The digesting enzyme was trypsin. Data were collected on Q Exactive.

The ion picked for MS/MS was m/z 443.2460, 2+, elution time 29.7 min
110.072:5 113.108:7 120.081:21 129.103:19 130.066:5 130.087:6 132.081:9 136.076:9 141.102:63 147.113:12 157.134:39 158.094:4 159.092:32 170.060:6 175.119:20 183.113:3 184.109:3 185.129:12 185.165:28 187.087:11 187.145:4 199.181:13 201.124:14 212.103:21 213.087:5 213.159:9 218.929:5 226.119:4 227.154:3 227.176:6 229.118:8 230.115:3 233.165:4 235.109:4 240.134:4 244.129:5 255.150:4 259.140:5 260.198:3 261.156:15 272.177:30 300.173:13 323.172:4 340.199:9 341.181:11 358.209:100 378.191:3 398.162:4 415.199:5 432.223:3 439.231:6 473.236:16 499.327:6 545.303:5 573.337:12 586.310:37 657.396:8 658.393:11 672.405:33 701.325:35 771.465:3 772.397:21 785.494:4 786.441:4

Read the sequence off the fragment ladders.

Neutral mass 884.477 Da (precursor m/z 443.2460, 2+).

y series read C-terminus first; origin at water plus a proton (19.018):
y1 147.113: +128.095 = K
y2 261.156: +114.043 = N
y3 358.209: +97.053 = P
y4 473.236: +115.027 = D
y6 772.397: +299.161 = possibly L/I + W (order not shown)
From the last y ion to the whole peptide (MH+): 113.09 = L/I

Putting the steps together: L<gap 299.161>DPNK. This is not a full sequence. Leu and Ile weigh the same, so both are written L.

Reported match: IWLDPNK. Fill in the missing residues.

WL weighs 299.163, for the gap of 299.161.
The peptide's calculated mass is 884.476 Da.

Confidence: 99%
Peak annotations: y1 = 147.113, y2 = 261.156, y3 = 358.209, y4 = 473.236, y6 = 772.397, b2 = 300.173, y1-H2O = 129.103, y1-NH3 = 130.087, y2-NH3 = 244.129, y3-H2O = 340.199, y3-NH3 = 341.181, y6-NH3^2 = 378.191, a2 = 272.177, int(WLD) = 415.199, immonium W = 159.092